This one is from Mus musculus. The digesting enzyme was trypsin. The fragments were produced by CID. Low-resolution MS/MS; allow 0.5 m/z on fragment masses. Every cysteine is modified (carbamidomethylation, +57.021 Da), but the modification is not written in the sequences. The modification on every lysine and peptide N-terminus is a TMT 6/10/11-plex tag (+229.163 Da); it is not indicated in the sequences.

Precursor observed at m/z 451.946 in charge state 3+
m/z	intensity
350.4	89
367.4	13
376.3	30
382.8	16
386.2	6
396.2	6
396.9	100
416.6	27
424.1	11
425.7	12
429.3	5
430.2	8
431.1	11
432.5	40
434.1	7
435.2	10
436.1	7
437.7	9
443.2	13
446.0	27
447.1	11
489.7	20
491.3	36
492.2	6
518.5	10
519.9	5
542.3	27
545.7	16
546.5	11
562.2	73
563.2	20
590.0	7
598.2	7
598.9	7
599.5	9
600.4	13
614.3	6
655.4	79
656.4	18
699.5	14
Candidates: {"AQLIHADK": "almost certain, 99%"}
Modified residues: only the fixed ones | Calculated mass: 1352.8182 Da | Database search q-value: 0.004 | Protein match: Heterochromatin protein 1-binding protein 3 (Hp1bp3, Q3TEA8) | Taxon: Mus musculus | Precursor neutral mass: 1352.816 Da
Fragment annotation: {"y1": 376.3, "y2": 491.3, "y3": 562.2, "y4": 699.5, "y4++": 350.4, "b2": 429.3, "b3": 542.3, "b4": 655.4, "b5++": 396.9, "b6++": 432.5, "b7++": 489.7, "precursor-H2O+++": 446.0, "y2 isotope": 492.2, "y3 isotope": 563.2, "b4 isotope": 656.4}